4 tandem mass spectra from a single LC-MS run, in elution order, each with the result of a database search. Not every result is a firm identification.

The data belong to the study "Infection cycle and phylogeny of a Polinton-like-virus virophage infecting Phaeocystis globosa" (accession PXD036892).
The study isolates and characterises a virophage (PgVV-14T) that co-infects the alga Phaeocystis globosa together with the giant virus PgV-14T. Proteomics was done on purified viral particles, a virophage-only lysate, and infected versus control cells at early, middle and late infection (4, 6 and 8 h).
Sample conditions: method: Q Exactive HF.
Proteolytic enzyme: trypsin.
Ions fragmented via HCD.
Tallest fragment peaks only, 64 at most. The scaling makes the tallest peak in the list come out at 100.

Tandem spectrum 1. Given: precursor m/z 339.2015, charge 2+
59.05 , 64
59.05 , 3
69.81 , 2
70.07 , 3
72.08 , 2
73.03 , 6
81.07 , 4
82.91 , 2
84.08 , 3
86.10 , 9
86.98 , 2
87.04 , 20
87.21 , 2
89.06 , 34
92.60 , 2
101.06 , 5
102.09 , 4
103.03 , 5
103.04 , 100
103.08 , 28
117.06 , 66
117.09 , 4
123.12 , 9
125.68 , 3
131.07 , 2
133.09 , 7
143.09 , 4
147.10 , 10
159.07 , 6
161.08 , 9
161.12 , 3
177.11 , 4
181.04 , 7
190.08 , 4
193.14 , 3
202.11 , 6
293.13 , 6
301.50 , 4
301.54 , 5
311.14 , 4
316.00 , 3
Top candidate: no confident match
Neutral mass: 676.388 Da

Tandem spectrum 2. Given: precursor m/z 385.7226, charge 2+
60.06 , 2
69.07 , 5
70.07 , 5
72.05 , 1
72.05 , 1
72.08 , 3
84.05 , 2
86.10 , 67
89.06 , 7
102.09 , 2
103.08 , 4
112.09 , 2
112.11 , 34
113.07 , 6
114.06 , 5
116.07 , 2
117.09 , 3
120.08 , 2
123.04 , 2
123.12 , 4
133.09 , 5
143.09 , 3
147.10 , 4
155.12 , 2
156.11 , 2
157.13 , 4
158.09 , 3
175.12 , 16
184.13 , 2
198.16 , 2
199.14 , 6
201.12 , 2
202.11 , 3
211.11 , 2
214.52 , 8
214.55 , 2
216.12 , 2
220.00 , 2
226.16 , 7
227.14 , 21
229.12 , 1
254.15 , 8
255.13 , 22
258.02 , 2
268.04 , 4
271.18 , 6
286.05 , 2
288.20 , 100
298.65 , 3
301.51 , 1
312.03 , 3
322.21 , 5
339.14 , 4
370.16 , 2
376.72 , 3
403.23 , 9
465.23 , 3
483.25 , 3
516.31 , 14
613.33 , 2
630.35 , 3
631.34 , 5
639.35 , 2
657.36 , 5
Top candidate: unidentified
Neutral mass: 769.431 Da

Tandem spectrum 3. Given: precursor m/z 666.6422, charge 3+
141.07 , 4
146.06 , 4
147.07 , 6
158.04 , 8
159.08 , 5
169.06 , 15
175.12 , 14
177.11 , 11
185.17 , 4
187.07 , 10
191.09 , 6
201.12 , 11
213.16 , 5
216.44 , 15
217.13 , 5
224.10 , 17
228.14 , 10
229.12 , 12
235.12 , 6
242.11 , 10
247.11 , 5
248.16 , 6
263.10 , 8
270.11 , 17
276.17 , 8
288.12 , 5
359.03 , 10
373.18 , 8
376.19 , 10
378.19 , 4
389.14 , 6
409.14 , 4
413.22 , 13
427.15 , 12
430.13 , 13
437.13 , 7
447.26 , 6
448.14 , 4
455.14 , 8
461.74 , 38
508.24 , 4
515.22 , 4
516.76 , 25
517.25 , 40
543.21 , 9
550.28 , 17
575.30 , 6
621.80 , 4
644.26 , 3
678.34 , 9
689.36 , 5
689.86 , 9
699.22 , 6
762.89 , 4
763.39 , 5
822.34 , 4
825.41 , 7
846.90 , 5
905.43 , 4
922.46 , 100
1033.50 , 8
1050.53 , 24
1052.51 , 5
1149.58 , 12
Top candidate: no confident match
Neutral mass: 1996.905 Da

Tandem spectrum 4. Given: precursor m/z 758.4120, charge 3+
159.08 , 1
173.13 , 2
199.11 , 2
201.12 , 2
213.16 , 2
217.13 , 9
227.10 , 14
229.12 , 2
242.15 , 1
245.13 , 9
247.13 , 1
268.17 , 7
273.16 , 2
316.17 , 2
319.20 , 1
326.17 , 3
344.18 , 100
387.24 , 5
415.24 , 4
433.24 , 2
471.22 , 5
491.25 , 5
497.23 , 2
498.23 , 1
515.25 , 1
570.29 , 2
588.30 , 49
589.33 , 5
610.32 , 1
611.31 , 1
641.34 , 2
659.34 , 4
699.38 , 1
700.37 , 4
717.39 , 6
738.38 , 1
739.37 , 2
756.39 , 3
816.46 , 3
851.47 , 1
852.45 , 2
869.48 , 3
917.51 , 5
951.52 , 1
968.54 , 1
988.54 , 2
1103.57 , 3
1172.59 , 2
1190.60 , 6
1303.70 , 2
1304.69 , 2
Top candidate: LLDTM[+15.9949]LDVANNAIGAISDLAVK (about even, 60%) / LPGSLRAHASLGHARSAELSSR (less likely, 5%)
More than one peptide fits the precursor and some of the fragments.
Neutral mass: 2272.214 Da
Interpreted peaks for the leading candidate:
159.08 , 1 = ?
173.13 , 2 = ?
199.11 , 2 = ?
201.12 , 2 = ?
213.16 , 2 = ?
217.13 , 9 = ?
227.10 , 14 = ?
229.12 , 2 = ?
242.15 , 1 = ?
245.13 , 9 = ?
247.13 , 1 = ?
268.17 , 7 = ?
273.16 , 2 = y5++
316.17 , 2 = ?
319.20 , 1 = ?
326.17 , 3 = ?
344.18 , 100 = ?
387.24 , 5 = ?
415.24 , 4 = ?
433.24 , 2 = ?
471.22 , 5 = ?
491.25 , 5 = ?
497.23 , 2 = ?
498.23 , 1 = ?
515.25 , 1 = ?
570.29 , 2 = ?
588.30 , 49 = ?
589.33 , 5 = ?
610.32 , 1 = ?
611.31 , 1 = ?
641.34 , 2 = ?
659.34 , 4 = ?
699.38 , 1 = ?
700.37 , 4 = ?
717.39 , 6 = ?
738.38 , 1 = ?
739.37 , 2 = ?
756.39 , 3 = ?
816.46 , 3 = y8
851.47 , 1 = ?
852.45 , 2 = ?
869.48 , 3 = ?
917.51 , 5 = ?
951.52 , 1 = ?
968.54 , 1 = y10-H2O
988.54 , 2 = ?
1103.57 , 3 = ?
1172.59 , 2 = ?
1190.60 , 6 = ?
1303.70 , 2 = ?
1304.69 , 2 = ?